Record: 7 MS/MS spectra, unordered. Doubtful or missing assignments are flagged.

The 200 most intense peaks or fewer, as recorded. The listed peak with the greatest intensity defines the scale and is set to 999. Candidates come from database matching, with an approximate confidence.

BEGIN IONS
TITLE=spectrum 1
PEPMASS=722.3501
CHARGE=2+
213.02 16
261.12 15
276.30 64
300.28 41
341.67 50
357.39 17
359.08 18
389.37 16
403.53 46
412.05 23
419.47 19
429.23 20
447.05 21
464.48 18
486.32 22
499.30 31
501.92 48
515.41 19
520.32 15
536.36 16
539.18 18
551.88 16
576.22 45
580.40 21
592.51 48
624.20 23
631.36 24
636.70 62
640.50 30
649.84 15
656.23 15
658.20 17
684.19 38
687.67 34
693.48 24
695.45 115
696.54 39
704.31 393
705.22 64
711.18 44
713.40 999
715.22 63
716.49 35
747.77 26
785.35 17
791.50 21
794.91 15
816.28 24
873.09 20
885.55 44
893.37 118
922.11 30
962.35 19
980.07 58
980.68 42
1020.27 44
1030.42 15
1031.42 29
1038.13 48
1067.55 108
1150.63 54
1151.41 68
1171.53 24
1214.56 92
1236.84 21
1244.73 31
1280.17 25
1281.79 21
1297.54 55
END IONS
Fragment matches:
276.30	y2+
631.36	y5+
893.37	y7+
1067.55	y9+
1214.56	y10+
447.05	b4-NH3+
1150.63	b10-H2O+
1151.41	b10-NH3+
713.40	prec-H2O++
Candidate peptides:
- QTFSSFDELLEK | almost certain
PTMs: none
Precursor error: -5.0 ppm
Bonds covered: 5 of 11
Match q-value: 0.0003

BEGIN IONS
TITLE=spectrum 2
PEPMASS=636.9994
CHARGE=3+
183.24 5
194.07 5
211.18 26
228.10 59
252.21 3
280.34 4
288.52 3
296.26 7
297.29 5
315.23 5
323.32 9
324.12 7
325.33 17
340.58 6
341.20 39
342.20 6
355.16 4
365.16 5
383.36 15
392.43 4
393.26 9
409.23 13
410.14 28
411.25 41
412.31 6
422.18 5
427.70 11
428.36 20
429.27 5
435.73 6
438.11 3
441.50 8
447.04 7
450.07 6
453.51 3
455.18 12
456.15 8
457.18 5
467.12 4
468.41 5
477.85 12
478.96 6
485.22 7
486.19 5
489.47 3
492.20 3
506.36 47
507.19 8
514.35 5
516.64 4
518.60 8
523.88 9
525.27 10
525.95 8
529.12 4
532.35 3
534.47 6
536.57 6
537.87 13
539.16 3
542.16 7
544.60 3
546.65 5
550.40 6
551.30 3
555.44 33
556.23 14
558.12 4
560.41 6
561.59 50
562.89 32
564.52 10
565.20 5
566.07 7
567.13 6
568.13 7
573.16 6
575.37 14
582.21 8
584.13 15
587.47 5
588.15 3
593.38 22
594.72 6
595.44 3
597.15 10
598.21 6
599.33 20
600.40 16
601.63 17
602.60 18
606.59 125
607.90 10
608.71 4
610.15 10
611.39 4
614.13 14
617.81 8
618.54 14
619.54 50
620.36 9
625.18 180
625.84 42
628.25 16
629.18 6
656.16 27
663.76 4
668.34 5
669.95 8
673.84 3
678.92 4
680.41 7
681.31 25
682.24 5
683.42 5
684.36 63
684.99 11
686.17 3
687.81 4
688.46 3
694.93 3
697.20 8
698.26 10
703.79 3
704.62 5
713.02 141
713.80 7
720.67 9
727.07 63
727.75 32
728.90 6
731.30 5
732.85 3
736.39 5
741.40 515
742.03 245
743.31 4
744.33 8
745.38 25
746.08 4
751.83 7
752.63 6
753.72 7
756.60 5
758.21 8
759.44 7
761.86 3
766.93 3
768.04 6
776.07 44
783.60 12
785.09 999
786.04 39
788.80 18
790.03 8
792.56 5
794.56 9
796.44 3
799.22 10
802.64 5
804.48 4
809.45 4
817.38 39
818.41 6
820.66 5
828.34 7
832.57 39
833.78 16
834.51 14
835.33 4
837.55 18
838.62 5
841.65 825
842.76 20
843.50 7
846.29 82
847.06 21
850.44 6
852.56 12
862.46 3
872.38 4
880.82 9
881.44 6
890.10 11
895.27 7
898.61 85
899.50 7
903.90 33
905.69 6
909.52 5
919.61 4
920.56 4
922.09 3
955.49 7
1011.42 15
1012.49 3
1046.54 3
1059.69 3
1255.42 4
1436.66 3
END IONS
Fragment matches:
817.38	y8+
506.36	y10++
562.89	y11++
606.59	y12++
656.16	y13++
684.36	y14++
713.02	y15++
741.40	y16++
785.09	y17++
841.65	y18++
561.59	y18+++
341.20	b3+
428.36	b4+
599.33	b7+
776.07	y17-H2O++
211.18	b2-NH3+
410.14	b4-H2O+
411.25	b4-NH3+
681.31	b8-NH3+
898.61	y19++ or b10+
412.31	b4-NH3+ iso1
429.27	b4+ iso1
682.24	b8-NH3+ iso1
818.41	y8+ iso1
Candidate peptides:
- LNLSGGGVSLGHPIGC[Carbamidomethyl]SGAR | almost certain
PTMs: carbamidomethylation on C16
Precursor error: +6.7 ppm
Bonds covered: 10 of 19
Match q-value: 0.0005

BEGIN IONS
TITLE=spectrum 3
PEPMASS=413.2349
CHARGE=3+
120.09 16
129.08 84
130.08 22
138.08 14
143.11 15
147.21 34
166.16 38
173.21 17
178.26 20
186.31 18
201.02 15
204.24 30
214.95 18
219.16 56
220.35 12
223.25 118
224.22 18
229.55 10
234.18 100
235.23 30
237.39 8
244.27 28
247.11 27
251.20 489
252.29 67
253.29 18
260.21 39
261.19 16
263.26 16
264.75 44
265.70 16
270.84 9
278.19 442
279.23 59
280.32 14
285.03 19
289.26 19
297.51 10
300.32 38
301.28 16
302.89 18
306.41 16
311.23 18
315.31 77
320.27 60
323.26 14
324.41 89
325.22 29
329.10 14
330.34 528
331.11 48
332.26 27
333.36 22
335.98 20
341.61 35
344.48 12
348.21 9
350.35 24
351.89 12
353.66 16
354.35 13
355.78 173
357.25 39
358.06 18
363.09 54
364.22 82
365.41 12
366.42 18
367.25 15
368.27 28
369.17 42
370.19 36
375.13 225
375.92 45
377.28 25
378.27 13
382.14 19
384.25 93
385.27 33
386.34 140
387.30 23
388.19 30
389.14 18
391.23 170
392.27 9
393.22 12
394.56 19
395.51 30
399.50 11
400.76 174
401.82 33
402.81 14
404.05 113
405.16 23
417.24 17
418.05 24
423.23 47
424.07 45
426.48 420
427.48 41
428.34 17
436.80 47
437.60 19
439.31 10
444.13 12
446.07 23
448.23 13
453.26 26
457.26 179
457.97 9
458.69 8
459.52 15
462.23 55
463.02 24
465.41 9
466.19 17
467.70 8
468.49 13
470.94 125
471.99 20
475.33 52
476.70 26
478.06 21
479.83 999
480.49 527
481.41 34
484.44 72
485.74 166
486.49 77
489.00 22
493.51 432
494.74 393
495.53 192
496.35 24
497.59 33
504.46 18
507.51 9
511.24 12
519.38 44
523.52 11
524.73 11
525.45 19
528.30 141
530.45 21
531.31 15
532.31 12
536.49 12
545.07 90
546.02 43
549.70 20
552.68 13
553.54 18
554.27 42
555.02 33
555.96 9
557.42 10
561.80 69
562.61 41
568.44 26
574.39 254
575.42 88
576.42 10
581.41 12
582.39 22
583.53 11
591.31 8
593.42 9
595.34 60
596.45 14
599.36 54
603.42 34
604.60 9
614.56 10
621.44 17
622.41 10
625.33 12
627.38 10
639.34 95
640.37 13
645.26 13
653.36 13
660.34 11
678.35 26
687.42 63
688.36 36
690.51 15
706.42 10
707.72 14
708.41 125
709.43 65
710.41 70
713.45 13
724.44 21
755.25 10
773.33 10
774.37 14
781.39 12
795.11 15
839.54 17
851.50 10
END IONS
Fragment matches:
147.21	y1+
386.34	y4+
457.26	y5+
528.30	y6+
599.36	y7+
639.34	b7+
710.41	b8+
355.78	b8++
391.23	b9++
426.48	b10++
129.08	y1-H2O+
387.30	y4+ iso1
640.37	b7+ iso1
Candidate peptides:
- AEKPAAAAAAAAPK | almost certain
PTMs: none
Precursor error: +0.2 ppm
Bonds covered: 5 of 13
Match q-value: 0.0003

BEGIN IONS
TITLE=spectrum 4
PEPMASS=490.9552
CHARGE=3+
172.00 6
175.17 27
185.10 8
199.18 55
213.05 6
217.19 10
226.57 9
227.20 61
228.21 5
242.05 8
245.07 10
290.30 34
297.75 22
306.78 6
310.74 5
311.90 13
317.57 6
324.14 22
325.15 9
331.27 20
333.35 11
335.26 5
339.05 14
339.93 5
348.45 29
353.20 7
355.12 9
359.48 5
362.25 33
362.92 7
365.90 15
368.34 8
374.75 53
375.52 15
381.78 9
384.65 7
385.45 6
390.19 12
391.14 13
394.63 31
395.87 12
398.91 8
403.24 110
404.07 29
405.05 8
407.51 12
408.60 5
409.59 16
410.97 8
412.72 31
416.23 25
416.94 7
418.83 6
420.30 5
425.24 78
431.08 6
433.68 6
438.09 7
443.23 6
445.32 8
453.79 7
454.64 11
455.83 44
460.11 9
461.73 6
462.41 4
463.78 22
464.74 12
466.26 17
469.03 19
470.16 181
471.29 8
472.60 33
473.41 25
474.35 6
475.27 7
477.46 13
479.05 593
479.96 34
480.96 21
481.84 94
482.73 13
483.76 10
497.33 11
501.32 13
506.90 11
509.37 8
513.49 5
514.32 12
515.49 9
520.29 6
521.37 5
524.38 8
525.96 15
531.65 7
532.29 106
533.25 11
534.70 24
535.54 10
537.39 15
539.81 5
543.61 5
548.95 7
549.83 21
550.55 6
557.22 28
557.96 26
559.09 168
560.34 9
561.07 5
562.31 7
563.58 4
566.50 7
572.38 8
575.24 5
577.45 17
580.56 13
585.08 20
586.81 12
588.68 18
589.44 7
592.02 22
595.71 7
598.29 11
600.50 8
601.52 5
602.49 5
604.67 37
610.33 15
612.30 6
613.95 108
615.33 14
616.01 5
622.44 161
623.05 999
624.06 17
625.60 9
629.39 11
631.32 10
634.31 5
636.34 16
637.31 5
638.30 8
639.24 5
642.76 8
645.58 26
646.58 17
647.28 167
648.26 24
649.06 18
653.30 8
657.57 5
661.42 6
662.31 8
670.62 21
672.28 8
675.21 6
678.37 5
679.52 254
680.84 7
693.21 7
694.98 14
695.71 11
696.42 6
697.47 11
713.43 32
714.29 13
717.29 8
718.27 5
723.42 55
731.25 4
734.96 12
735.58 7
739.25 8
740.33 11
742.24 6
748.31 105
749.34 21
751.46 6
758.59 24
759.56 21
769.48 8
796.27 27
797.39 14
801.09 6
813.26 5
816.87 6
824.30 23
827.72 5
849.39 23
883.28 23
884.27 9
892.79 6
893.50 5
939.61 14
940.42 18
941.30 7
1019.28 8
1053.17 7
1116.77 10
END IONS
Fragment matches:
175.17	y1+
403.24	y3+
532.29	y4+
647.28	y5+
324.14	y5++
748.31	y6+
374.75	y6++
849.39	y7+
425.24	y7++
481.84	y8++
559.09	y10++
623.05	y11++
679.52	y12++
227.20	b2+
622.44	b6+
723.42	b7+
362.25	b7++
412.72	b8++
470.16	b9++
549.83	y10-H2O++
613.95	y11-H2O++
199.18	a2+
404.07	y3+ iso1
533.25	y4+ iso1
648.26	y5+ iso1
749.34	y6+ iso1
Candidate peptides:
- IIKPGITTDEIDR | almost certain
PTMs: none
Precursor error: +23.6 ppm
Bonds covered: 10 of 12
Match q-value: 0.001

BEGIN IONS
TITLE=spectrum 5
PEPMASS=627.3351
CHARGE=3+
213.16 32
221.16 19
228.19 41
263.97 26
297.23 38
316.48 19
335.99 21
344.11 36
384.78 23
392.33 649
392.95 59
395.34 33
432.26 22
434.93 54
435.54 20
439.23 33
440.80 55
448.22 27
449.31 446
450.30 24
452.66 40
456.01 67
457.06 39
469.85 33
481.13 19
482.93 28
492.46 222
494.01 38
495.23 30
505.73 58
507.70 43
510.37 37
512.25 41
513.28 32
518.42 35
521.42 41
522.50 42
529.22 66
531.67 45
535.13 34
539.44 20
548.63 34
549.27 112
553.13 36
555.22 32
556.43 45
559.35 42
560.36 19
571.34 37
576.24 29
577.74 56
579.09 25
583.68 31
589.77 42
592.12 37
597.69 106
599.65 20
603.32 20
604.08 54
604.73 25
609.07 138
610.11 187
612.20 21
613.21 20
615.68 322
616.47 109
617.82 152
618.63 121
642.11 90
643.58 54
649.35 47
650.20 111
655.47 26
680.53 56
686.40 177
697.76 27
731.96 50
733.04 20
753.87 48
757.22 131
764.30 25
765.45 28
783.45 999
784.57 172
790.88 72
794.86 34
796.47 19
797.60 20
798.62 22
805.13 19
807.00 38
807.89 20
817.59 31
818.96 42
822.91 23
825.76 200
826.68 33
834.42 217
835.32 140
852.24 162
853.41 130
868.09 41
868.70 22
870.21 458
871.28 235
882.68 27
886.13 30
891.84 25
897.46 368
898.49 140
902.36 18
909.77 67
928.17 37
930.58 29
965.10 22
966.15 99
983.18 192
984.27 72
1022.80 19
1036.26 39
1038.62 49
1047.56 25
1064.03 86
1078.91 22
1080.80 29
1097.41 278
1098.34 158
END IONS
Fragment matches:
686.40	y6+
783.45	y7+
392.33	y7++
897.46	y8+
449.31	y8++
834.42	y15++
213.16	b2+
529.22	b5+
642.11	b6+
757.22	b7+
870.21	b8+
983.18	b9+
492.46	b9++
1097.41	b10+
549.27	b10++
597.69	b11++
852.24	b8-H2O+
784.57	y7+ iso1
871.28	b8+ iso1
898.49	y8+ iso1
984.27	b9+ iso1
1098.34	b10+ iso1
Candidate peptides:
- VLSNDIDLLNPPAELEK | almost certain
PTMs: none
Precursor error: -5.5 ppm
Bonds covered: 8 of 16
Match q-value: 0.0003

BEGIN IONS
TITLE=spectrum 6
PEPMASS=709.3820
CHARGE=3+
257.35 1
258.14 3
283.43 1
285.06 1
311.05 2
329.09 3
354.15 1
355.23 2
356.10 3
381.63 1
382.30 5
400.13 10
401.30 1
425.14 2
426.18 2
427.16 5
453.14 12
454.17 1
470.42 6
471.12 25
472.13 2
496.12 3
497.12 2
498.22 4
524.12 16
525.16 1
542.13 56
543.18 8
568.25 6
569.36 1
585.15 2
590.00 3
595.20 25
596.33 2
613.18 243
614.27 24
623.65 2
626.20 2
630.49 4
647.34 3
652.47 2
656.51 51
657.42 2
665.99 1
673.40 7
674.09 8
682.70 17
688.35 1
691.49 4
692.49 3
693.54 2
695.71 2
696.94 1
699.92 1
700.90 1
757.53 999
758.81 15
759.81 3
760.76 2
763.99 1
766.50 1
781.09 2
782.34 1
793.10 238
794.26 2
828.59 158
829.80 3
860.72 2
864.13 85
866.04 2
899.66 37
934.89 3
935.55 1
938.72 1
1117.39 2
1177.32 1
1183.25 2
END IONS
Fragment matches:
757.53	y16++
793.10	y17++
828.59	y18++
864.13	y19++
899.66	y20++
471.12	b6+
542.13	b7+
613.18	b8+
472.13	b6+ iso1
543.18	b7+ iso1
614.27	b8+ iso1
Candidate peptides:
- DAAAAAAAPAPAPAAPAASSPRPR | about even

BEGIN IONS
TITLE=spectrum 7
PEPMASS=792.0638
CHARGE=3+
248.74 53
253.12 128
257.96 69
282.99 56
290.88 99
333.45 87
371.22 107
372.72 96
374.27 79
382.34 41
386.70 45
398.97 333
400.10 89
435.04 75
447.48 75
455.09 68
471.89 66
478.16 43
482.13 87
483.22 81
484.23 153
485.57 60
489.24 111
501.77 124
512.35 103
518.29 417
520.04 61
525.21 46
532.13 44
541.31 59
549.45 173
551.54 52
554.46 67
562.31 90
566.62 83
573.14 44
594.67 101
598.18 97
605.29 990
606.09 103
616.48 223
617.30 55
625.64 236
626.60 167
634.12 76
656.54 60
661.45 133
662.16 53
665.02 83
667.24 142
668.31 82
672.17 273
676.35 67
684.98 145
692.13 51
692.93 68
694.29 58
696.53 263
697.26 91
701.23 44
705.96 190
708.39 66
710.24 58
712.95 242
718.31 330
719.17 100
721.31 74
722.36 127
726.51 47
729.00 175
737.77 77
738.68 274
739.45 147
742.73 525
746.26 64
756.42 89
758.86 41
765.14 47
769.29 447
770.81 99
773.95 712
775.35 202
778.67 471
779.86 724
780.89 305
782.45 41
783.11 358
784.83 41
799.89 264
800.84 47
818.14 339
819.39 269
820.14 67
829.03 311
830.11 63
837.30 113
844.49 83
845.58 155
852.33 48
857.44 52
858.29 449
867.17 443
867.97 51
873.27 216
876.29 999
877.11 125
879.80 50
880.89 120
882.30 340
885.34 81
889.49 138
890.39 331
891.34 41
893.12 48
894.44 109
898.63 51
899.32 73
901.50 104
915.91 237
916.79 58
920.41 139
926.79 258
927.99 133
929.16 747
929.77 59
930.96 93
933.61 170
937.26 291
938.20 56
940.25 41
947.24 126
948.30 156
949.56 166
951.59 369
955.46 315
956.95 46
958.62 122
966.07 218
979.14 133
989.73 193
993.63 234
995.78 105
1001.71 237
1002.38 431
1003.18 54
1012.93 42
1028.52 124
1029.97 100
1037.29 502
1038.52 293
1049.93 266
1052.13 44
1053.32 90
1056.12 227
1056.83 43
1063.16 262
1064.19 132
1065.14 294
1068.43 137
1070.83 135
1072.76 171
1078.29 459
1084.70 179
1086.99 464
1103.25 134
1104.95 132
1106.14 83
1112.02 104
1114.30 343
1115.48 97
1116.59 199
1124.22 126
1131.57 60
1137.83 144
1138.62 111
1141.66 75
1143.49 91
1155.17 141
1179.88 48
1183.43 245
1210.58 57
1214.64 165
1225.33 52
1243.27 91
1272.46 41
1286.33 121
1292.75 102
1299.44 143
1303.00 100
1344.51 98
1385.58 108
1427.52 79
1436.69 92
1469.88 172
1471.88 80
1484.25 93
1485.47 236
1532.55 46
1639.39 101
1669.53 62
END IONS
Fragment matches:
518.29	y5+
605.29	y6+
718.31	y7+
819.39	y8+
890.39	y9+
616.48	y12++
845.58	y16++
1002.38	y19++
371.22	b3+
484.23	b4+
598.18	b5+
901.50	b8+
1143.49	b10+
1385.58	b12+
742.73	b13++
778.67	b14++
829.03	b15++
885.34	b16++
929.16	b17++
1114.30	b21++
769.29	b14-H2O++
955.46	b18-H2O++
1049.93	b20++ or y20-H2O++
719.17	y7+ iso1
891.34	y9+ iso1
Candidate peptides:
- AWIINSSEEINQVATISANGEK | almost certain
PTMs: none
Precursor error: -4.9 ppm
Bonds covered: 13 of 21
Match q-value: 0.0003

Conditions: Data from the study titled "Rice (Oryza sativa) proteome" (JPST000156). Organism of origin: Oryza sativa. Shotgun proteogenomics of undifferentiated cultured rice cells to build a proteome database that maps peptides to the rice genome and finds novel gene features. Tryptic digests were analysed unfractionated or after strong cation exchange or isoelectric focusing fractionation. Proteolysis: trypsin. The measurements were made on LTQ Orbitrap. Expect fragment mass errors of up to 0.5 m/z.